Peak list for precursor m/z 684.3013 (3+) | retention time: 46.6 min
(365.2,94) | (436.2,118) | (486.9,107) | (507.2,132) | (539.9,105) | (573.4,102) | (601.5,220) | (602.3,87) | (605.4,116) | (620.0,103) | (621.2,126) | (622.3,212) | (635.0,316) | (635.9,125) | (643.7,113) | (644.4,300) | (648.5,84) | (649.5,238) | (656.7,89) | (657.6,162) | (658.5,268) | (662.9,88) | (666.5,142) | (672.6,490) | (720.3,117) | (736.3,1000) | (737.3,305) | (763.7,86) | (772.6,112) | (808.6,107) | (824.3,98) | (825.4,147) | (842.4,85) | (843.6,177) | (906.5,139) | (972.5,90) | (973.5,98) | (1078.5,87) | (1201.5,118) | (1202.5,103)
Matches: {"ENGHTVGFMGDGINDAAAM[Oxidation]K": "probable"}
Mods: oxidation on M19 | Elemental formula: C84H131N25O31S2 | Order not shown by the fragments: E1-F8, G10-D11, G12-I13, A18-K20
Fragment assignments:
736.3  y7
737.3  y7 iso1
658.5  b13(2+)
649.5  b13-H2O(2+)
622.3  y6
825.4  b8-NH3
906.5  y9
507.2  y5
621.2  b6-NH3
436.2  y4
605.4  y12(2+)
808.6  b16(2+)
539.9  y11(2+)
573.4  b11(2+)
973.5  b9
824.3  b8-H2O
365.2  y3
1078.5  y11
842.4  b8

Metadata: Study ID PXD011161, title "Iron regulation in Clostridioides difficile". The biological material was derived from Clostridioides difficile 050-P50-2011. Digestion enzyme: trypsin. Run on LTQ Orbitrap Elite, fragmented with CID. Expect fragment mass errors of up to 0.5 m/z.